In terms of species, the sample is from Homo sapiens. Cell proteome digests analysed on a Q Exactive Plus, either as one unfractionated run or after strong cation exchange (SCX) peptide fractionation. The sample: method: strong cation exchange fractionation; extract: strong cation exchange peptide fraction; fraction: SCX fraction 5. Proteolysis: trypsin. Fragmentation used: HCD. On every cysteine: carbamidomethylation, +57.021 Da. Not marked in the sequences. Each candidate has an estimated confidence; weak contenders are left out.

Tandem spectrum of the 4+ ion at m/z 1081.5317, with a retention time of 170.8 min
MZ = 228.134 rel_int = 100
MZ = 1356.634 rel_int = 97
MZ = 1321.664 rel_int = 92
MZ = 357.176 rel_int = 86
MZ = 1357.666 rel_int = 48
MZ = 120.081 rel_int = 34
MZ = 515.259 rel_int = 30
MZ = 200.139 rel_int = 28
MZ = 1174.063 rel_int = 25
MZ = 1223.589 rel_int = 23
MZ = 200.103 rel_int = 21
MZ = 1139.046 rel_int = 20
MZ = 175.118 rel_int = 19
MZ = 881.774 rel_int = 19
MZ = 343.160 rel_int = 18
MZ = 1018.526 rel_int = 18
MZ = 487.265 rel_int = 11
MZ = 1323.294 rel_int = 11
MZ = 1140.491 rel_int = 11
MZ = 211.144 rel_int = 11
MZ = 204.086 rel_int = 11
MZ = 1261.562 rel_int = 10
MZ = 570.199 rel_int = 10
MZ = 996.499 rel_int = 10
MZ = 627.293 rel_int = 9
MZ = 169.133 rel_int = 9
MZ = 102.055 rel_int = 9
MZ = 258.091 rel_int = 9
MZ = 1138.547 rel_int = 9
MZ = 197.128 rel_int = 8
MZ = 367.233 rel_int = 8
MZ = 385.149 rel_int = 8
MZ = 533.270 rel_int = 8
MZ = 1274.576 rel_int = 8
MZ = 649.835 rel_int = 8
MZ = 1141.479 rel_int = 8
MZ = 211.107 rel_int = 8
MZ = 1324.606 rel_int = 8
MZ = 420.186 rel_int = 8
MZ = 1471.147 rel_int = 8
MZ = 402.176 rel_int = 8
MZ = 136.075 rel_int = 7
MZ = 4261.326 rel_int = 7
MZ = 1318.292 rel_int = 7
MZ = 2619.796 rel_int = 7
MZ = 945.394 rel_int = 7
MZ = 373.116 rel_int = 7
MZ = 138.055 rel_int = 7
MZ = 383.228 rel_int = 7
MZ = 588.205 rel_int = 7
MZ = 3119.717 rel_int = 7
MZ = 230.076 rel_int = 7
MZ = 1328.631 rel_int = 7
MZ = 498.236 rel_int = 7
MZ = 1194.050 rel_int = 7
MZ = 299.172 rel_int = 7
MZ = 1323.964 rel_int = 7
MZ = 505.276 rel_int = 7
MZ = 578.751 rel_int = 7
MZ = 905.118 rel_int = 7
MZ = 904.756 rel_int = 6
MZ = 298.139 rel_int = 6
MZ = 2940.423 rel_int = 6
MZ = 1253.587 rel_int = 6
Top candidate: NLEPCDNTPIIDNIAPVVAGISTEEKEKYDEEISSLYR isolated at M+1
Estimated probability: 85%
Mods: only the fixed ones
Share of listed intensity explained: 47%
Protein's organism: Homo sapiens
Measured neutral mass: 4322.098 Da (M+1 peak)
Order not shown by the fragments: N1-L2, P4-I14, P16-V17, G20-K28, Y29-D30, E31-Y37
Peak annotations: 175.118 y1, 996.499 y8, 1274.576 y10, 1138.547 y19++, 1174.063 y20++, 1223.589 y21++, 1321.664 y23++, 905.118 y24+++, 228.134 b2, 357.176 b3, 211.107 b2-NH3, 200.139 a2, 299.172 int. NIA, 343.160 int. IDN, 367.233 int. APVV, 373.116 int. PCD, 588.205 int. PCDNT, 102.055 imm E, 136.075 imm Y, 1139.046 y19++ isotope